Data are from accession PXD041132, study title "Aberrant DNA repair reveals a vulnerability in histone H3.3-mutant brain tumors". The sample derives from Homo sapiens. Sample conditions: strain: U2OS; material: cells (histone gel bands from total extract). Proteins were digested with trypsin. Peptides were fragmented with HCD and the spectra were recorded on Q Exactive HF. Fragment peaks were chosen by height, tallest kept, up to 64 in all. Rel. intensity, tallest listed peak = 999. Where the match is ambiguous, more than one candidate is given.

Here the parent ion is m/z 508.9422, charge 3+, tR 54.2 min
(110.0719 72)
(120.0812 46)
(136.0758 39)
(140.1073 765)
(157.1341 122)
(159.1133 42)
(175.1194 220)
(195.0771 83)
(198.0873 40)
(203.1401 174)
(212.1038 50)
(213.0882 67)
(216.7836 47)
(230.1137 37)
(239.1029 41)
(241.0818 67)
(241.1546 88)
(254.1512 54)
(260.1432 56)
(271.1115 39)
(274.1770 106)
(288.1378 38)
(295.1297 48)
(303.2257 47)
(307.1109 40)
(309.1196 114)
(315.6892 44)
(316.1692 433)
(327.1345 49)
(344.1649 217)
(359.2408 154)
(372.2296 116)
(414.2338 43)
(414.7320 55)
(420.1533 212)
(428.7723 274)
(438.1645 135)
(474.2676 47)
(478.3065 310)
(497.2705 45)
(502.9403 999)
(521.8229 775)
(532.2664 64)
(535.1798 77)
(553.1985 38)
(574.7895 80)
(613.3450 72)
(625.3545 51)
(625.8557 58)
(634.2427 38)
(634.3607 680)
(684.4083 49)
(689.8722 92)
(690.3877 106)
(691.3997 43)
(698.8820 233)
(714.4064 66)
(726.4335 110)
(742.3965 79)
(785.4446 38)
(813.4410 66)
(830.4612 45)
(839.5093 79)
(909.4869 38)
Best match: [Gln->pyro-Glu]-QENGASVILRDIAR
Probability: 99%
Molecular formula: C64H109N21O22
Theoretical neutral mass: 1523.8056 Da
Precursor mass error: -0.5 ppm
Intensity explained: 50%
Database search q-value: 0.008
Precursor neutral mass: 1523.805 Da
Ion assignments:
175.1194,y1
213.0882,a2
241.0818,b2
315.6892,y5^2+
359.2408,y3
372.2296,y6^2+
428.7723,y7^2+
474.2676,y4
478.3065,y8^2+
502.9403,prec-H2O^3+
521.8229,y9^2+
574.7895,b11-H2O^2+
613.3450,y5-NH3
634.3607,y12-NH3^2+
698.8820,y13-NH3^2+
726.4335,y6-NH3
839.5093,y7-NH3